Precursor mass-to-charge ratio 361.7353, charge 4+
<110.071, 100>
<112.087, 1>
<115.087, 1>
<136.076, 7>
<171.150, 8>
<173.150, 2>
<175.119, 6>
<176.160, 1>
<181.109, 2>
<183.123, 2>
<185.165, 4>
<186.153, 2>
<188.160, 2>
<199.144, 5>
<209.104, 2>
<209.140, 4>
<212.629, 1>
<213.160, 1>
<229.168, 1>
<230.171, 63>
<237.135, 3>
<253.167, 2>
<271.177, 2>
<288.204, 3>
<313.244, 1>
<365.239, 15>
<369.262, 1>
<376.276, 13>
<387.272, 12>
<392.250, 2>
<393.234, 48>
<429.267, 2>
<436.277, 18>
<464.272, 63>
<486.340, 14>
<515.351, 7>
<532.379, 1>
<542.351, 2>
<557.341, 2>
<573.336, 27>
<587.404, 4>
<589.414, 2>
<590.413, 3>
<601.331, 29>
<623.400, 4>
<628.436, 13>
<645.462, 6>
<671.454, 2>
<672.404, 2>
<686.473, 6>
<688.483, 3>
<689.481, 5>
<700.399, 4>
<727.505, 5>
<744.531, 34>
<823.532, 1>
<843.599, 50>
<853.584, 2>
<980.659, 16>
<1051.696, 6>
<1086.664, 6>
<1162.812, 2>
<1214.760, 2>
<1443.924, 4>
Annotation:
Imm-H: 110.071
b2: 464.272
whole tag: 230.171
y5: 843.599
b1: 393.234
y4: 744.531
b3: 601.331
a3: 573.336
a2: 436.277
y6: 980.659
a1: 365.239
y1: 376.276
y3-NH3: 628.436
int VV-CO: 171.150
y2-NH3: 515.351
Imm-Y: 136.076
y7: 1051.696
y3: 645.462
int VV: 199.144
y4-NH3: 727.505
b4: 700.399
int HV-CO: 209.140
precursor: 1443.924
int VL-CO: 185.165
int HV: 237.135
int AH: 209.104
a4: 672.404
int AH-CO: 181.109
int VL: 213.160
y2: 532.379
int VLR: 369.262
Imm-R-NH3: 112.087
Proposed peptides:
* [TMT6plex]-YAHVVLRK[TMT6plex] (high, 99%)
Modified residues: a TMT 6/10/11-plex tag on the N-terminus and a TMT 6/10/11-plex tag on K8 | Precursor error: -0.5 ppm | Matched intensity: 84% | Bonds covered: 7 of 7 | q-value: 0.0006 | From protein: Small ribosomal subunit protein uS13 (RPS18, P62269) | Taxon: Homo sapiens | Neutral mass: 1442.912 Da | Stretches of unproven order: none

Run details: This one is from Homo sapiens. Enzyme used for proteolysis: trypsin. Data were collected on Q Exactive HF-X. Processing: isotope clusters collapsed and converted to charge 1; other peaks left as measured.